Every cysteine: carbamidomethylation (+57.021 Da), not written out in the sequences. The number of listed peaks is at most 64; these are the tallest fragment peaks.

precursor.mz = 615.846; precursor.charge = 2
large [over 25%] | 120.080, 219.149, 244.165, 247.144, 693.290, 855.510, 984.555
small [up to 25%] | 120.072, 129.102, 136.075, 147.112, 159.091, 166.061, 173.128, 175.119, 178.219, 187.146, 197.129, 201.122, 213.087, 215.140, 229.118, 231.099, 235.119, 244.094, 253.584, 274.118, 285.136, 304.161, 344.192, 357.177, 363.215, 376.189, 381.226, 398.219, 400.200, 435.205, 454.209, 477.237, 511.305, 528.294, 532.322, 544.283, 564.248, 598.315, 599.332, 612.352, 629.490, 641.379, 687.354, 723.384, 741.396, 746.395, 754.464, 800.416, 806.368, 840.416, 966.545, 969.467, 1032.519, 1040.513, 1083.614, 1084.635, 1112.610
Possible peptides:
  FVETLIFHPK - 99%
Modified residues: none
Formula: C61H91N13O14
Monoisotopic mass: 1229.6808 Da
Intensity explained: 66%
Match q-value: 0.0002
Source protein: VPS10 domain-containing receptor SorCS2 (SORCS2, Q96PQ0)
Organism: Homo sapiens
Measured neutral mass: 1229.677 Da
Termini: one end was not made by the enzyme
Peaks accounted for: y1 (147.112) | y2 (244.165) | y3 (381.226) | y4 (528.294) | y5 (641.379) | y6 (754.464) | y7 (855.510) | y8 (984.555) | y9 (1083.614) | b2 (247.144) | b3 (376.189) | b4 (477.237) | y1-18 (129.102) | y3-18 (363.215) | y8-18 (966.545) | a2 (219.149) | int. TL-28 (187.146) | int. TL-18 (197.129) | int. VE-28 (201.122) | int. ET-18 (213.087) | int. TL (215.140) | int. VE (229.118) | int. ET (231.099) | int. HP (235.119) | int. FH (285.136) | int. IFH (398.219) | int. LIFH (511.305) | imm. F (120.080)

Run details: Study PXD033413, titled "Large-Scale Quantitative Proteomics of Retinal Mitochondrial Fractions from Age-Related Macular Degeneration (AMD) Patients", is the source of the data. Sample: Homo sapiens. Sample details: material: retinal pigment epithelium, organelle-enriched fraction; clinical group: early AMD (Minnesota Grading System stage 2). Protease used: trypsin. The measurements were made on Orbitrap Fusion Lumos.